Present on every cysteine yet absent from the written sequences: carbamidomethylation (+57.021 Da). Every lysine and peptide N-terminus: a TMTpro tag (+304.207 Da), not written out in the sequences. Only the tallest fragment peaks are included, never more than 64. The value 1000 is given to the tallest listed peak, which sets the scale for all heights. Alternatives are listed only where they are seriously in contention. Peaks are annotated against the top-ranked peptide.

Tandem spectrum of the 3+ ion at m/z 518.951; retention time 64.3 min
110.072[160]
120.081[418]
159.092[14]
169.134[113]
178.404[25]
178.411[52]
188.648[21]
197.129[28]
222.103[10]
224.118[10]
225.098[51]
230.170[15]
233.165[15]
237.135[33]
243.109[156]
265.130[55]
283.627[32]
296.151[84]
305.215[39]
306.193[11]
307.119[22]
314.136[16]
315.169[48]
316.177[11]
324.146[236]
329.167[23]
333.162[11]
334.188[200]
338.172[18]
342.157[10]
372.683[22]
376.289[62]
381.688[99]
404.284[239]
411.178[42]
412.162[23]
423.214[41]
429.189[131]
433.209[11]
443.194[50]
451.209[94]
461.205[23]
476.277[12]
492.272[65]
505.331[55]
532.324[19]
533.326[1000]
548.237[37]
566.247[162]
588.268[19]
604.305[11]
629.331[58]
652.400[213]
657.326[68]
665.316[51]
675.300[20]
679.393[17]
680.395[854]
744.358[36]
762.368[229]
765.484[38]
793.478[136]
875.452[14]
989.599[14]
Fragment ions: y2 (243.109), y3 (429.189), y4 (566.247), y4++ (283.627), y5 (665.316), y5++ (333.162), y6 (762.368), y6++ (381.688), y7 (875.452), b1 (404.284), b2 (533.326), b3 (680.395), b4 (793.478), b6 (989.599), y2-H2O (225.098), y3-H2O (411.178), y4-H2O (548.237), y6-H2O (744.358), y6-H2O++ (372.683), a1 (376.289), a2 (505.331), a3 (652.400), a4 (765.484), PV-CO internal (169.134), PV internal (197.129), VH internal (237.135), HW-CO internal (296.151), HW internal (324.146), PVH internal (334.188), VHW internal (423.214), HWH internal (461.205), PVHWH internal (657.326), H immonium (110.072), F immonium (120.081), W immonium (159.092), intact tag (305.215)
Best match: VEFLPVHWHS, 99%
Formula: C69[13C]7H108N16[15N]2O17
Calculated mass: 1553.8315 Da
Protein: SEC23-interacting protein (SEC23IP, Q9Y6Y8)
Residues: 495-504

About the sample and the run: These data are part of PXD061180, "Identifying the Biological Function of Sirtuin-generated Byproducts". The origin of the sample is Homo sapiens. The sample: strain: HCT116; material: cell lysate; extract: soluble fraction after 48-58 °C heat gradient; multiplexed treatments: water control, O-acetyl-ADP-ribose, ADP-ribose, nicotinamide, NAD, AMP (1 mM each). Protease used: trypsin. The mass spectrometer used was Orbitrap Fusion Lumos, with HCD as the fragmentation method.